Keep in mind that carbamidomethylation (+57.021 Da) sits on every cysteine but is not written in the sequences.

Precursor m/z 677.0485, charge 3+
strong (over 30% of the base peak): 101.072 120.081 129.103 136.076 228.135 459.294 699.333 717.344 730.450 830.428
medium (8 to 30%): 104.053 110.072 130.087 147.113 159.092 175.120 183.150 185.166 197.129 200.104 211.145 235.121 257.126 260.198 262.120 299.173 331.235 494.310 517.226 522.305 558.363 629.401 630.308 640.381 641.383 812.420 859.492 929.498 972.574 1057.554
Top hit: KGESDISIVQLETAVGAAIK, 90%
Mods: none; Molecular formula: C88H153N23O31; Monoisotopic mass: 2028.1103 Da; Backbone bonds with an ion: 14 of 19; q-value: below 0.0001; From protein: UTP--glucose-1-phosphate uridylyltransferase (NCU02797, Q7SEL5); Position in protein: 372-391; Organism: Neurospora crassa; Residues whose order the peaks leave open: K1-D5, G16-A17
Assigned peaks: 101.072 (Imm-Q) | 129.103 (y1-H2O) | 130.087 (y1-NH3) | 147.113 (y1) | 200.104 (int GAA) | 228.135 (int VQ) | 260.198 (y2) | 299.173 (int AVGA) | 331.235 (y3) | 459.294 (y5) | 517.226 (b5) | 558.363 (y6) | 629.401 (y7) | 630.308 (b6) | 699.333 (b7-H2O) | 717.344 (b7) | 730.450 (y8) | 812.420 (b8-H2O) | 830.428 (b8) | 859.492 (y9) | 929.498 (b9) | 972.574 (y10) | 1057.554 (b10)

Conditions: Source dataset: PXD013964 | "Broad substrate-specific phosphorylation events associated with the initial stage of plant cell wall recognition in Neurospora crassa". The sample was sourced from Neurospora crassa. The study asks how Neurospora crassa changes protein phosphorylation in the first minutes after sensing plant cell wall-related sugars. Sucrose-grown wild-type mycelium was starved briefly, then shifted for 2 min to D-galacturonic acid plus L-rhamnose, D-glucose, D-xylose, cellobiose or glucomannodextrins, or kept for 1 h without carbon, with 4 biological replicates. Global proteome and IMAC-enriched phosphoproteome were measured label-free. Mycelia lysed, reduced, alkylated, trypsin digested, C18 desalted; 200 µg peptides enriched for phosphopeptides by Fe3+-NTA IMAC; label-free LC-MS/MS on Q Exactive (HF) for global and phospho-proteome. Sample conditions: strain: FGSC 2489; genotype: wild type; medium: Vogel's salts, pre-grown on 2% sucrose; treatment: cellobiose; dose: 0.5%; time: 2 minute. Proteolysis: trypsin.